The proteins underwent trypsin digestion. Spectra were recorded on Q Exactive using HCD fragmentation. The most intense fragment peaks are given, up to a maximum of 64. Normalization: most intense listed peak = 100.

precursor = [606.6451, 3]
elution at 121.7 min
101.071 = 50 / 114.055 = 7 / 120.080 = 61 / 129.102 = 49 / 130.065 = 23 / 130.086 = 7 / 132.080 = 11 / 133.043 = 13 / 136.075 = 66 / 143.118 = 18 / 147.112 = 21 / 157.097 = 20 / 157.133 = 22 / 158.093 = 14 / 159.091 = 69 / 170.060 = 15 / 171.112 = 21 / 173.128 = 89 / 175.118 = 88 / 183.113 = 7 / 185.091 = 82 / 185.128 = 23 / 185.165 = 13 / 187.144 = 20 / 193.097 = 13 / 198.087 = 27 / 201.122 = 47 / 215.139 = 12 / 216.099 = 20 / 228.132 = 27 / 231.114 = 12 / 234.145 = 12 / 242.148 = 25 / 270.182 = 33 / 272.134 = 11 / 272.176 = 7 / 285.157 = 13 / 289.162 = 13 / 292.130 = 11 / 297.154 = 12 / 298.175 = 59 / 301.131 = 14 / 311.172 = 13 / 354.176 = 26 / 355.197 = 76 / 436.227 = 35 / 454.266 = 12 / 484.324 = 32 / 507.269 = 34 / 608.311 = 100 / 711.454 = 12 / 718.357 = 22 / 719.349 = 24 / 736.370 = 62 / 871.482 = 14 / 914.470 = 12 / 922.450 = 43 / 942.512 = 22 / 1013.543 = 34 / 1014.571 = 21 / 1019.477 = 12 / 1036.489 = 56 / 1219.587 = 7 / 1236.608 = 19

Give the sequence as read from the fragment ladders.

From precursor m/z 606.6451 and charge 3+, the neutral mass comes to 1816.913 Da.

y-ion ladder, read starting at the C-terminus, from H2O plus a proton (19.018):
y1 175.118: +156.100 = R
y2 289.162: +114.044 = N
y3 436.227: +147.065 = F
y4 507.269: +71.042 = A
y5 608.311: +101.042 = T
y6 736.370: +128.059 = Q
y7 922.450: +186.080 = W
y8 1036.489: +114.039 = N
y10 1236.608: +200.119 = a gap consistent with L/I + S, or T + V
Whole peptide (MH+) minus the last y ion: 581.31 = residues not identified by this step

b ladder, read from the N-terminal end, beginning with a proton (1.007):
b1 114.055: +113.048 = A with the terminal +42.01
b2 185.091: +71.036 = A
b3 298.175: +113.084 = L/I
b4 355.197: +57.022 = G
b5 454.266: +99.069 = V

b 454.266 plus y 1236.608 differs from the neutral mass plus two protons by 128.05 = Q

Together the steps give [+42.0106]-AALGVQ{200.119}NWQTAFNR, with each open stretch written as its mass. Any L could be I.

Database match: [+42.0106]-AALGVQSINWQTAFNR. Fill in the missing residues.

The gap of 200.119 is SI, calculated 200.116.
The peptide's calculated mass is 1816.922 Da.

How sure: 99%
Fragment matches: {"608.311": "y(5)", "173.128": "internal SI-CO", "175.118": "y(1)", "185.091": "b(2)", "355.197": "b(4)", "159.091": "imm. W", "736.370": "y(6)", "120.080": "imm. F", "298.175": "b(3)", "1036.489": "y(8)", "101.071": "imm. Q", "201.122": "internal SI", "922.450": "y(7)", "436.227": "y(3)", "507.269": "y(4)", "270.182": "a(3)", "228.132": "internal VQ", "198.087": "internal QS-H2O", "242.148": "internal ALG", "719.349": "y(6)-NH3", "185.128": "internal AL", "157.133": "internal AL-CO", "718.357": "y(6)-H2O", "171.112": "internal LG", "157.097": "a(2)", "216.099": "internal QS", "1236.608": "y(10)", "143.118": "internal LG-CO", "158.093": "y(1)-NH3", "301.131": "internal NW", "289.162": "y(2)", "285.157": "internal GVQ", "454.266": "b(5)", "1019.477": "y(8)-NH3", "272.134": "y(2)-NH3", "183.113": "internal SI-H2O", "114.055": "b(1)", "1219.587": "y(10)-NH3"}